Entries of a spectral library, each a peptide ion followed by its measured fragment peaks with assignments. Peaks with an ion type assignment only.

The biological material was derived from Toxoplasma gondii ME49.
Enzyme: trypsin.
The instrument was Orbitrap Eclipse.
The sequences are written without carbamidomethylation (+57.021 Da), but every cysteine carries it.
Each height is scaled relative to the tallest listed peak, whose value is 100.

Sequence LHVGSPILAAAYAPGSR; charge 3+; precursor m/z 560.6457
136.075 54 imm. Y
175.119 34 y1
296.167 18 b6 2+
399.200 25 y4-NH3
409.251 47 b8 2+
416.226 69 y4
444.770 47 b9 2+
487.264 41 y5
494.272 23 b5
650.329 84 y6
704.410 100 b7
721.365 60 y7
792.401 42 y8
817.495 29 b8
863.441 28 y9
Confidence in the match: 99%

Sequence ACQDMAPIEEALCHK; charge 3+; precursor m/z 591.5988
110.071 47 imm. H
129.102 22 y1-H2O
147.113 17 y1
183.149 25 internal PI-CO
204.080 32 a2
211.145 19 internal PI
232.075 44 b2
244.093 28 internal QD
284.172 24 y2
375.133 23 internal QDM
444.205 29 y3
548.778 69 y9 2+
557.285 25 y4
606.200 17 b5
628.325 28 y5
677.240 19 b6
757.368 38 y6
762.854 32 y13-NH3 2+
868.396 21 y7-H2O
886.415 74 y7
999.496 23 y8
1096.547 100 y9
1167.586 17 y10
Confidence in the match: 99%

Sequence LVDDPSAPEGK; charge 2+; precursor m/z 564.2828
86.096 37 imm. L/I
129.102 12 y1-H2O
185.165 100 a2
204.135 11 y2
213.160 28 b2
328.188 9 b3
330.130 4 internal VDD
343.180 12 y7 2+
412.221 6 y4-H2O
430.230 79 y4
443.217 6 b4
501.266 13 y5
588.300 8 y6
685.352 96 y7
800.377 17 y8
915.404 74 y9
1014.470 14 y10
Confidence in the match: 99%

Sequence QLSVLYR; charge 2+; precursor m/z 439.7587
84.044 19 imm. Q-NH3
86.096 100 imm. L/I
101.071 19 a1
136.076 52 imm. Y
175.119 56 y1
214.155 10 a2
224.140 9 b2-H2O
321.156 10 y2-NH3
338.183 13 y2
451.267 26 y3
637.369 23 y5
Confidence in the match: 95%